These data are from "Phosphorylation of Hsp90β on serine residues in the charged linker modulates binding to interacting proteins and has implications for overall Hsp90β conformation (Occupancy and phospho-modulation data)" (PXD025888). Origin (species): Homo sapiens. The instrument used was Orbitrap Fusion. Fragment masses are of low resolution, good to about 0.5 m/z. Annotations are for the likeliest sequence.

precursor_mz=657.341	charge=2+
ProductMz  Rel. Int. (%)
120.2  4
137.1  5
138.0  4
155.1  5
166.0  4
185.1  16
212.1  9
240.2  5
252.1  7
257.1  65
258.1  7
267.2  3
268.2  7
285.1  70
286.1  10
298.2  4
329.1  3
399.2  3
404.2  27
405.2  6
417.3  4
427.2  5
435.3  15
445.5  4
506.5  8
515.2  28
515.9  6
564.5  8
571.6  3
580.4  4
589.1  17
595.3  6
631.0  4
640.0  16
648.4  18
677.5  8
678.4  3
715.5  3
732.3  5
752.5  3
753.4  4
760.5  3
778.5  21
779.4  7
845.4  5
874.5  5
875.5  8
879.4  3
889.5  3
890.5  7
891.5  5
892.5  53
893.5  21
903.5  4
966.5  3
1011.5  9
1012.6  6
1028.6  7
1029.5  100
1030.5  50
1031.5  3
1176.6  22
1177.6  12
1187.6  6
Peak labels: y1 +R[Label:13C(6)15N(4)] = 185.1 | y2 +L = 298.2 | y3 +H = 435.3 | y4 +E = 564.5 | y5 +L = 677.5 | y6 +T = 778.5 | y7 +N = 892.5 | y8 +H = 1029.5 | y8^2+ = 515.2 | y9 +F = 1176.6 | y9^2+ = 589.1 | b2 +HF = 285.1 | b7 = 879.4 | y3-H2O = 417.3 | y6-H2O = 760.5 | y7-H2O = 874.5 | y7-NH3 = 875.5 | y8-H2O = 1011.5 | y8-H2O^2+ = 506.5 | b2-H2O = 267.2 | b3-H2O = 404.2 | b6-H2O = 732.3 | a2 = 257.1 | precursor-H2O^2+ = 648.4 | F immonium = 120.2 | y5 M+1 = 678.4 | y6 M+1 = 779.4 | y7 M+1 = 893.5 | y8 M+1 = 1030.5 | y9 M+1 = 1177.6
Best match: HFHNTLEHLR[Label:13C(6)15N(4)] (99%)
Modified residues: a heavy SILAC label on R10 | Elemental formula: C52[13C]6H86N16[15N]4O15 | Matched intensity: 77% | Bonds covered: 9 of 9 | Protein: Vacuolar protein sorting-associated protein 35 (VPS35, Q96QK1) | Taxon: Homo sapiens | Precursor neutral mass: 1312.667 Da